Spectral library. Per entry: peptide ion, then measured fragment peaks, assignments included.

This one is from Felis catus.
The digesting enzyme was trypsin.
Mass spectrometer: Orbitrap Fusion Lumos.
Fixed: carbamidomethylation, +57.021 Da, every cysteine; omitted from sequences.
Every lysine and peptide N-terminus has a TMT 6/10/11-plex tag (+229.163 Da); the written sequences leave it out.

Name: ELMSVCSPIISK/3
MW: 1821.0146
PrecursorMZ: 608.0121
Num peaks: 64
104.052 3 immonium M
110.071 6
116.070 3
120.080 4
133.042 15 immonium C(cam)
136.075 5
157.060 4
157.097 4 internal SP-CO
178.239 11
183.148 30 internal PI-CO
185.092 3 internal SP
189.933 3
208.108 5
211.143 17 internal PI
230.169 20 cleaved tag
248.069 4 internal CS
248.180 4
256.128 7
298.175 7 internal SPI
313.832 3
324.227 4 internal PII
336.682 6
359.212 9 b1
361.668 3
367.389 3
375.272 4
376.275 41 y1
386.216 6
393.768 8 y5++
395.221 4
416.433 3
429.734 7
433.295 10
444.302 3 a2
462.301 4
463.307 94 y2
464.244 7
472.295 14 b2
502.283 3
512.772 5
575.390 7
576.390 100 y3
603.336 35 b3
672.357 31 b4-H2O
689.367 8
689.474 24 y4
690.367 63 b4
761.443 9 a5
771.426 17 b5-H2O
786.526 41 y5
789.436 42 b5
858.455 21
873.559 12 y6
897.493 5
921.472 9 a6
945.491 5
949.464 23 b6
1008.500 10 a7
1018.485 16 b7-H2O
1036.496 27 b7
1059.722 3
1068.224 4
1270.885 4
1343.649 4
P(correct): 0.99